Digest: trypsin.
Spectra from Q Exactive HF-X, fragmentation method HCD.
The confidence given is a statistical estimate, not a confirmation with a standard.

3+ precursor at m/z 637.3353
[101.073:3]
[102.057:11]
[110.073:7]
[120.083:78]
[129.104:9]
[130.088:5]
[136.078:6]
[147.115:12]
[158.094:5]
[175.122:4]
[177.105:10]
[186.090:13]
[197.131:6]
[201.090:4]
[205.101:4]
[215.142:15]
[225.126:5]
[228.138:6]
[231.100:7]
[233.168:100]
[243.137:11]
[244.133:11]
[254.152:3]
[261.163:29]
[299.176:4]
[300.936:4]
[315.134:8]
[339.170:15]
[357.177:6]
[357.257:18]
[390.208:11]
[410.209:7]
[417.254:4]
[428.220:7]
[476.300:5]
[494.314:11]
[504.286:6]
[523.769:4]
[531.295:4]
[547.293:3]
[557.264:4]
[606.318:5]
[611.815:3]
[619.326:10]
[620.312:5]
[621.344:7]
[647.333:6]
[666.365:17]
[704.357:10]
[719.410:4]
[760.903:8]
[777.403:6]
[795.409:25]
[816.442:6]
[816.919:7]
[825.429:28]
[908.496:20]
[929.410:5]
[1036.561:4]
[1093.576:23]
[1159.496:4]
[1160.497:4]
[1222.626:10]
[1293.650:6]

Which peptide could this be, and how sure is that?
1. FIELNAEGQIEGDHPIK (confidence 99%)

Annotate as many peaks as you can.
233.168 a(2), 120.083 imm(F), 261.163 b(2), 825.429 y(15)^2, 795.409 y(7), 1093.576 y(10), 908.496 y(8), 357.257 y(3), 666.365 y(6), 215.142 internal-IE-CO, 186.090 internal-NA, 147.115 y(1), 390.208 b(3), 243.137 internal-IE, 102.057 imm(E), 494.314 y(4), 704.357 y(13)^2, 1222.626 y(11), 129.104 y(1)-H2O, 315.134 internal-NAE, 760.903 y(14)^2, 110.073 imm(H), 428.220 internal-ELNA, 1293.650 y(12), 647.333 y(12)^2, 228.138 internal-LN, 777.403 y(7)-H2O, 130.088 y(1)-NH3, 225.126 internal-IE-H2O, 158.094 internal-NA-CO, 299.176 internal-LNA, 201.090 internal-AE, 1036.561 y(9), 547.293 y(10)^2, 611.815 y(11)^2, 101.073 imm(Q)

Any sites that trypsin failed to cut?
The peptide contains none.

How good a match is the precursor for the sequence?
The error is +13.6 ppm relative to the theoretical m/z of 637.3267.